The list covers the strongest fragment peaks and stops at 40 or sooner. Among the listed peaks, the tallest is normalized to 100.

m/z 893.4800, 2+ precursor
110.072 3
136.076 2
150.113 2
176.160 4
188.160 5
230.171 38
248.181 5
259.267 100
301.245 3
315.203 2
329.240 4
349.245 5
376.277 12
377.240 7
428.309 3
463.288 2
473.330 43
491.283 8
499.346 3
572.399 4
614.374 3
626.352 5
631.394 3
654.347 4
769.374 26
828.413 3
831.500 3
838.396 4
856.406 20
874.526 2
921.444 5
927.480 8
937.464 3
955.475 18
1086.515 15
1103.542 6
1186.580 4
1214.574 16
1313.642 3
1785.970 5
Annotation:
imm Y 136.08
tag ion 230.17
a1 349.25
y1 376.28
b1 377.24
a2 463.29
y2 473.33
b2 491.28
y3 572.40
a3 626.35
b3 654.35
b4 769.37
a5 828.41
y5 831.50
b5-H2O 838.40
b5 856.41
a6 927.48
b6-H2O 937.46
b6 955.48
b7 1086.52
a8 1186.58
b8 1214.57
b9 1313.64
precursor 1785.97
Potential peptides:
  (+229.16)-FNYDSVMQVPK(+229.16) (99%)
Mods: a TMT 6/10/11-plex tag on the N-terminus and a TMT 6/10/11-plex tag on K11; Precursor mass error: -4.6 ppm; Explained intensity: 63%; Neutral mass: 1784.945 Da

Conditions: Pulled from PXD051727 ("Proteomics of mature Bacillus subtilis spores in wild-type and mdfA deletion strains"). This sample is of Bacillus subtilis PY79 origin. Sample details: strain: PY79; material: mature spores; extract: high pH reversed-phase peptide fraction; fraction: 5. Proteins were cut into peptides with trypsin. For these measurements the instrument was Orbitrap Fusion.